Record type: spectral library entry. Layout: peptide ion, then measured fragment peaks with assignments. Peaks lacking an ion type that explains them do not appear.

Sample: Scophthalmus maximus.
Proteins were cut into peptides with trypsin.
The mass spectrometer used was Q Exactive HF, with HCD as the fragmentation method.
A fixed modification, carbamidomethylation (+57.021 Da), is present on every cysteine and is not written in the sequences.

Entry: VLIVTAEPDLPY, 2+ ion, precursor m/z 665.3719
136.076 112 immonium Y
173.093 23 internal TA
173.129 40 internal VT-CO
185.165 115 a2
199.181 28 internal LI-CO
201.124 39 internal VT
213.088 65 internal PD
213.160 177 b2
227.175 35 internal LI
279.134 999 y2
302.136 28 internal TAE
326.173 95 internal PDL
326.244 130 b3
392.218 24 y3
401.205 65 internal VTAE
425.314 41 b4
427.292 26 internal LIVT
579.386 37 b6-H2O
597.398 28 b6
604.300 68 y5
708.424 51 b7-H2O
Estimated confidence: near certain

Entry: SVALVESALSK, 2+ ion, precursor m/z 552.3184
129.102 105 y1-H2O
130.086 65 y1-NH3
143.118 59 internal VA-CO
147.113 112 y1
157.133 149 internal AL-CO
159.113 999 a2
171.113 53 internal VA
185.129 107 internal AL
185.165 91 internal LV-CO
187.108 506 b2
201.124 40 internal LS
213.160 48 internal LV
234.144 102 y2
258.145 450 b3
284.198 44 internal VAL
343.235 43 a4
347.230 59 y3
371.230 79 b4
505.303 100 y5
616.332 51 y6-H2O
634.341 310 y6
733.409 573 y7
846.494 287 y8
917.530 712 y9
Estimated confidence: near certain